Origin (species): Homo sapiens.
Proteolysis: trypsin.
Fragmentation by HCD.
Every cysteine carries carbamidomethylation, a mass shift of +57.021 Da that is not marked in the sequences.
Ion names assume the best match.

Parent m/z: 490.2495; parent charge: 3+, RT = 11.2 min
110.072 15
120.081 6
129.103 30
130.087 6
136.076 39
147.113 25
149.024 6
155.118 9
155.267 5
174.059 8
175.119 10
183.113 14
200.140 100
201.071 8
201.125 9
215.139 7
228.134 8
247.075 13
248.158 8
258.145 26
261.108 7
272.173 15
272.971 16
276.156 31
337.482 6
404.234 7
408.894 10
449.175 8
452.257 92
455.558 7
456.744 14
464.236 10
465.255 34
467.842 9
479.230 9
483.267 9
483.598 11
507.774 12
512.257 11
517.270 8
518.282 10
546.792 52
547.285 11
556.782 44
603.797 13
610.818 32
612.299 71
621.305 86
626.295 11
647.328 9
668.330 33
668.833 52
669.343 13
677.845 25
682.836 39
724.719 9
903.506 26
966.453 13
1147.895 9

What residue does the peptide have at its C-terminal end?
K = lysine.

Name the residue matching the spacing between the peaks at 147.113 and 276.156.
Difference 129.043, in line with glutamate (E) (residue mass 129.043).

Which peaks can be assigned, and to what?
147.113 -> y1, 276.156 -> y2, 518.282 -> y4, 647.328 -> y5, 456.744 -> y7^2+, 556.782 -> y9^2+, 621.305 -> y10^2+, 677.845 -> y11^2+, 228.134 -> b2, 129.103 -> y1-H2O, 130.087 -> y1-NH3, 258.145 -> y2-H2O, 512.257 -> y8-H2O^2+, 612.299 -> y10-H2O^2+, 668.833 -> y11-H2O^2+, 669.343 -> y11-NH3^2+, 200.140 -> a2, 110.072 -> imm H

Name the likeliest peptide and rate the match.
NLEAQ(deam)HKELEEK
Assignment confidence: very strong
Lower-ranked matches: none found